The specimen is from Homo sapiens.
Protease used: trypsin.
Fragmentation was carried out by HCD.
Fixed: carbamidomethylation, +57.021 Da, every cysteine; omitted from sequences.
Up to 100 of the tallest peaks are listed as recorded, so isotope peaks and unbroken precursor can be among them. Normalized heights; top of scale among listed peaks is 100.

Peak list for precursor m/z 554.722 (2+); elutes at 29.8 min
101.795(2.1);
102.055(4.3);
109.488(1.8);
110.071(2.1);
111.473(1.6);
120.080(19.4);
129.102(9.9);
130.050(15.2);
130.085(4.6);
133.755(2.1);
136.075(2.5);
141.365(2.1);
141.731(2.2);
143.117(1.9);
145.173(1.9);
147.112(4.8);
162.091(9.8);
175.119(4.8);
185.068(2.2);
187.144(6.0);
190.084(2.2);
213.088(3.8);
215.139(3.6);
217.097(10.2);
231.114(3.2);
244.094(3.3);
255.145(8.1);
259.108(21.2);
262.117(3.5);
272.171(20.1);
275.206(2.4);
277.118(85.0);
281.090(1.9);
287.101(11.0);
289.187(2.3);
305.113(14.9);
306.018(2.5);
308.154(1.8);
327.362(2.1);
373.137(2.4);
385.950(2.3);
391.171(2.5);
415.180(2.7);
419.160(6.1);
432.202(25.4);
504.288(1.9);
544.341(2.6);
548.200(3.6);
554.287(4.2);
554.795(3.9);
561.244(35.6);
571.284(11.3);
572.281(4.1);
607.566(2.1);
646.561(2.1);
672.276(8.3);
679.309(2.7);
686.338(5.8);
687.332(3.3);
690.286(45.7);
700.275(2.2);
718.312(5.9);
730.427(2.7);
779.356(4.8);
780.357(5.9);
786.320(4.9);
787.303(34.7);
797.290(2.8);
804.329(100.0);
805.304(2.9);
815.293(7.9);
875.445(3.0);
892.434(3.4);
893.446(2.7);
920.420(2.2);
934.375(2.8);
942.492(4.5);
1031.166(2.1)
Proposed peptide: (ac)-DFNEECPR, 0.99
PTMs: acetylation on the N-terminus
Chemical formula: C45H65N13O18S
Calculated mass: 1107.4291 Da
Explained intensity: 68%
From protein: Scaffold protein ILK (ILK, Q13418)
Order taken from the database: D1-F2
Matched peaks: 102.06 is imm. E, 120.08 is imm. F, 130.05 is a(1), 175.12 is y(1), 244.09 is internal NE, 255.15 is y(2)-NH3, 262.12 is internal FN, 272.17 is y(2), 277.12 is a(2), 287.10 is b(2)-H2O, 305.11 is b(2), 373.14 is internal NEE, 419.16 is b(3), 432.20 is y(3), 548.20 is b(4), 561.24 is y(4), 672.28 is y(5)-H2O, 690.29 is y(5), 786.32 is y(6)-H2O, 787.30 is y(6)-NH3, 804.33 is y(6), 934.38 is y(7)-NH3